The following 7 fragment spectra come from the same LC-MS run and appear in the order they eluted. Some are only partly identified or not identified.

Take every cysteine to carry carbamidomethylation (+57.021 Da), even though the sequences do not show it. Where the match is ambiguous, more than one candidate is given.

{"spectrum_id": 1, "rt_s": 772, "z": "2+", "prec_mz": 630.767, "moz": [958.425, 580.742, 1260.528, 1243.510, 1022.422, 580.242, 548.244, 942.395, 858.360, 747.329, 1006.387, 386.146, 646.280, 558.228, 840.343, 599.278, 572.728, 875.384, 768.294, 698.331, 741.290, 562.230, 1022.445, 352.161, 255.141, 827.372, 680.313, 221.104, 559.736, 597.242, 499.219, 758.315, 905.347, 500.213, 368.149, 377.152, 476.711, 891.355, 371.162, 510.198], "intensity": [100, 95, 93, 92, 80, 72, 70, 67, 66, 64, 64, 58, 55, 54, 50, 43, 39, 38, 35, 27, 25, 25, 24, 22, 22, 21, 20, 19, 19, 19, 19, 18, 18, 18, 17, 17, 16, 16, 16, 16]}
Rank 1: THM[Oxidation]QTFEDHV (firm)
Modifications: oxidation on M3
Chemical formula: C53H77N15O19S
Observed mass: 1259.519 Da
Order not fixed by the main ion series: H9-V10
Fragment matches: 255.141 y2 | 499.219 y4 | 646.280 y5 | 747.329 y6 | 875.384 y7 | 1022.422 y8 | 580.242 y9++ | 386.146 b3 | 891.355 b7 | 1006.387 b8 | 352.161 y3-H2O | 858.360 y7-NH3 | 958.425 y8-CH4SO | 548.244 y9-CH4SO++ | 221.104 b2-H2O | 597.242 b5-H2O | 942.395 b8-CH4SO | 1260.528 precursor | 580.742 y9++ M+1

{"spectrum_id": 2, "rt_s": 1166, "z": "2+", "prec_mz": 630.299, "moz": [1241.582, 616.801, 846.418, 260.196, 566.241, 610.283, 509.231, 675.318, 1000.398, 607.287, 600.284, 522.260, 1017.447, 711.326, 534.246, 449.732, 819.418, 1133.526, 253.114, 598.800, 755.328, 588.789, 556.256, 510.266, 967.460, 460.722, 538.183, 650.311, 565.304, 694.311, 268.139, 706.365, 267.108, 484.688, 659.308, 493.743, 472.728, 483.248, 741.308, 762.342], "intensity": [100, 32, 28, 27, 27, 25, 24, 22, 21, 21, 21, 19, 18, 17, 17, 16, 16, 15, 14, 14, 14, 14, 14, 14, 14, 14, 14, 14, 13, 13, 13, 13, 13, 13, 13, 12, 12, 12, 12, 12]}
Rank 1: HTEEITCELK (good)
Modifications: only the fixed ones
Chemical formula: C52H86N14O20S
Observed mass: 1258.583 Da
Order not fixed by the main ion series: H1-I5, C7-E8, L9-K10
Fragment matches: 260.196 y2 | 650.311 y5 | 610.283 b5 | 711.326 b6 | 1000.398 b8

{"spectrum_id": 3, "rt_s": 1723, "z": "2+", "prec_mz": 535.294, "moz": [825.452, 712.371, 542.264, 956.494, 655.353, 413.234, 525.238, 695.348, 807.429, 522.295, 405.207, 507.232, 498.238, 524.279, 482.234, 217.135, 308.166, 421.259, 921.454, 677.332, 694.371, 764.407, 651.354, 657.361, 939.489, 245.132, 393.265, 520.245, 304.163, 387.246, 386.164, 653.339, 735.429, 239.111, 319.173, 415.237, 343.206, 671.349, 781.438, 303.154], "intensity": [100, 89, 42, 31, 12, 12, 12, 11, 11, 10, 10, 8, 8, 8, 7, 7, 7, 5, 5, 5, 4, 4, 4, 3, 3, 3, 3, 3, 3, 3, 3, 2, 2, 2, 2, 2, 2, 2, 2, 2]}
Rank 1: IMLGIHTER (firm)
Modifications: none
Chemical formula: C46H80N14O13S
Observed mass: 1068.573 Da
Order not fixed by the main ion series: E8-R9
Fragment matches: 304.163 y2 | 405.207 y3 | 542.264 y4 | 655.353 y5 | 712.371 y6 | 825.452 y7 | 413.234 y7++ | 956.494 y8 | 245.132 b2 | 415.237 b4 | 525.238 y4-NH3 | 319.173 y5-H2O++ | 694.371 y6-H2O | 695.348 y6-NH3 | 939.489 y8-NH3 | 217.135 a2

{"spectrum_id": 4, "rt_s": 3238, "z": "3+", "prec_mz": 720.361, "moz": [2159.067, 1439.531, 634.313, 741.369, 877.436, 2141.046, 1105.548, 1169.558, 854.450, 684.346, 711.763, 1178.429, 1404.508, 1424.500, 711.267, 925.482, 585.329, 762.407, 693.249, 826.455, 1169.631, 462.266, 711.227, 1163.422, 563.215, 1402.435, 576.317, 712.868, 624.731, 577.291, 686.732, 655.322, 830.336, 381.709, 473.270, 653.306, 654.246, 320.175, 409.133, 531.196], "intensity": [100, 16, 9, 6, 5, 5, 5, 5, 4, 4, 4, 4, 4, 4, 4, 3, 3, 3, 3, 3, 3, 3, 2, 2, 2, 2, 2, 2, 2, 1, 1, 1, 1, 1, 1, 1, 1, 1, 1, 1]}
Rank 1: ARPFPDGLAEDIDKGDVTSR (firm)
Modifications: none
Chemical formula: C92H147N27O33
Observed mass: 2158.061 Da
Order not fixed by the main ion series: A1-D6, V17-R20
Fragment matches: 462.266 y4 | 577.291 y5 | 634.313 y6 | 762.407 y7 | 381.709 y7++ | 877.436 y8 | 1105.548 y10 | 684.346 b6 | 741.369 b7 | 854.450 b8 | 925.482 b9 | 1169.558 b11 | 826.455 a8 | 2159.067 precursor

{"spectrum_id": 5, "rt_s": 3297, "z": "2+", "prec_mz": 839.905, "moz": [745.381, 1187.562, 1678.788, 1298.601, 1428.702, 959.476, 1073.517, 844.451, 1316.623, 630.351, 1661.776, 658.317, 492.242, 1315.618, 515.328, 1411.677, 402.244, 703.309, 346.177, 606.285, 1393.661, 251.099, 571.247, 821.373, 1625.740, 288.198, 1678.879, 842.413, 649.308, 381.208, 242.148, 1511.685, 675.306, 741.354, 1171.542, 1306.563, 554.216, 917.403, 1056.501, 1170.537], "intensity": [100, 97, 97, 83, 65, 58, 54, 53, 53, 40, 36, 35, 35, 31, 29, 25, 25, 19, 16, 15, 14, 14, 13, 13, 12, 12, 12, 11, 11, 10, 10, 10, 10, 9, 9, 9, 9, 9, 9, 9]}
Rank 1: YSIQNNDVDDLNLR (firm)
Modifications: none
Chemical formula: C70H111N21O27
Observed mass: 1677.795 Da
Order not fixed by the main ion series: Y1-S2, L13-R14
Fragment matches: 288.198 y2 | 402.244 y3 | 515.328 y4 | 630.351 y5 | 745.381 y6 | 844.451 y7 | 959.476 y8 | 1073.517 y9 | 1187.562 y10 | 1315.618 y11 | 658.317 y11++ | 1428.702 y12 | 251.099 b2 | 492.242 b4 | 606.285 b5 | 1056.501 y9-NH3 | 1170.537 y10-NH3 | 1298.601 y11-NH3 | 649.308 y11-H2O++ | 1411.677 y12-NH3 | 346.177 b3-H2O | 703.309 b6-NH3 | 917.403 b8-NH3 | 1678.788 precursor | 242.148 IQ internal | 1171.542 y10-NH3 M+1

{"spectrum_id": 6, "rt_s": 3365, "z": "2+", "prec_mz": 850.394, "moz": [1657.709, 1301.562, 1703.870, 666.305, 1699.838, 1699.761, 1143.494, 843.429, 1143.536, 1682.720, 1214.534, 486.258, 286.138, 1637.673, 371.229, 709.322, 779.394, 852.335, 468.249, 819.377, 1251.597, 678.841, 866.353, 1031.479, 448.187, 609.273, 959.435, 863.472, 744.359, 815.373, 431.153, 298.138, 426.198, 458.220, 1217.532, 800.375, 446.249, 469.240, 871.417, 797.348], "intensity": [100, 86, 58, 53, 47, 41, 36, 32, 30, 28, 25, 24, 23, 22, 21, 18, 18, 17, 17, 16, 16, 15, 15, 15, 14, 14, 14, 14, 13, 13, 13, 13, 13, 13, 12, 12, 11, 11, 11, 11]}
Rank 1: AVDLSAGEQYGEEFGK (good)
Modifications: none
Chemical formula: C74H110N18O28
Observed mass: 1698.773 Da
Order not fixed by the main ion series: A1-D3, G7-Q9, G11-K16
Fragment matches: 666.305 y6 | 1143.494 y10 | 1214.534 y11 | 1301.562 y12 | 286.138 b3 | 486.258 b5 | 871.417 b9 | 468.249 b5-H2O

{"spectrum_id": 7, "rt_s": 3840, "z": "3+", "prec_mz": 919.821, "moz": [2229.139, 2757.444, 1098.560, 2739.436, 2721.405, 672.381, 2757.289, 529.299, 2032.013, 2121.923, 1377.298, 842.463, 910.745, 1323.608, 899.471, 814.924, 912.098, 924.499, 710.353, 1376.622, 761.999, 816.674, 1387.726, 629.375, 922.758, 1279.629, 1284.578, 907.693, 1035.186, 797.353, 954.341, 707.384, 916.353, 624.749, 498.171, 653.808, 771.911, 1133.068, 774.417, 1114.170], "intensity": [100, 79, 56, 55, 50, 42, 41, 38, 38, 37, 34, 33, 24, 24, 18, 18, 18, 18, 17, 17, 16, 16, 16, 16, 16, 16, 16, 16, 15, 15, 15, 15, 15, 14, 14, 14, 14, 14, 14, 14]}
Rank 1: ITTNVVVDKETGLSTTSSTLEYTAVK (tentative)
Observed mass: 2756.441 Da
Fragment matches: 924.499 y8 | 1098.560 y10 | 2229.139 y21 | 529.299 b5 | 842.463 b8 | 2757.444 precursor

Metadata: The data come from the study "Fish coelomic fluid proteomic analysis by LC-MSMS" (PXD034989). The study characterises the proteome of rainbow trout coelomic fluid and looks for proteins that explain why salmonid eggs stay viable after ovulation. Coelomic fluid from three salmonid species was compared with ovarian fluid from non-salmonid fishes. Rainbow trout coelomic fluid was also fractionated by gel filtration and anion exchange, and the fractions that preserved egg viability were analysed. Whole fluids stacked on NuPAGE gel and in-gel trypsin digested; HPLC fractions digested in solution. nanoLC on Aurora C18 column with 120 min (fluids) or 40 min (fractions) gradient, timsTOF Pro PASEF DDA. The proteins were cleaved with trypsin. The instrument was timsTOF Pro.